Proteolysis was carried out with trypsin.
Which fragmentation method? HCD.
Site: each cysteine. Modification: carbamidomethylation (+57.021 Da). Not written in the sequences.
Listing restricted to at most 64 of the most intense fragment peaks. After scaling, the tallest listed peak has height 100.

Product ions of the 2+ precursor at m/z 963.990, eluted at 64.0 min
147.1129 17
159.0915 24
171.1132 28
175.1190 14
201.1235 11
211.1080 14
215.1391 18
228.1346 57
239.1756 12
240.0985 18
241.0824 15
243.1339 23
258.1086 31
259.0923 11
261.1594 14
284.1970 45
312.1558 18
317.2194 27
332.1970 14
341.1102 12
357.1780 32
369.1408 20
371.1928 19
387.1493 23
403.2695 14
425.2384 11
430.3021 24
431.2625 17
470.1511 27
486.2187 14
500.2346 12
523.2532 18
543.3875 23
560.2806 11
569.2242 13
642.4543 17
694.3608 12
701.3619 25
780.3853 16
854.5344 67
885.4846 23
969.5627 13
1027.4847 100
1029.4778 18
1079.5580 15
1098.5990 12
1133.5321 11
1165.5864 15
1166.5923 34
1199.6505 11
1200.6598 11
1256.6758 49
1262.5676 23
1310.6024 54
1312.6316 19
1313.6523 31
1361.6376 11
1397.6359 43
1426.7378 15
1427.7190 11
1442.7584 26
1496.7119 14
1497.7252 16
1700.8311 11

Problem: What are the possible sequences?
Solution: VALFVSPADPNDYYSLR
Assignment confidence: very strong, 99%

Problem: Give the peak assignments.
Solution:
b2: 171.1132
y1: 175.1190
b3: 284.1970
internal-ALF: 332.1970
a4: 403.2695
b4: 431.2625
y5: 701.3619
y8: 1027.4847
y11: 1310.6024
y12: 1397.6359
y13: 1496.7119
y13 M+1: 1497.7252
Further peaks fit a co-eluting peptide: IEQELFSGQLSGINFDK [z=2] - y1 147.1129, b2 243.1339, b3 371.1928, b4 500.2346, y4 523.2532, y7 780.3853, y11 1165.5864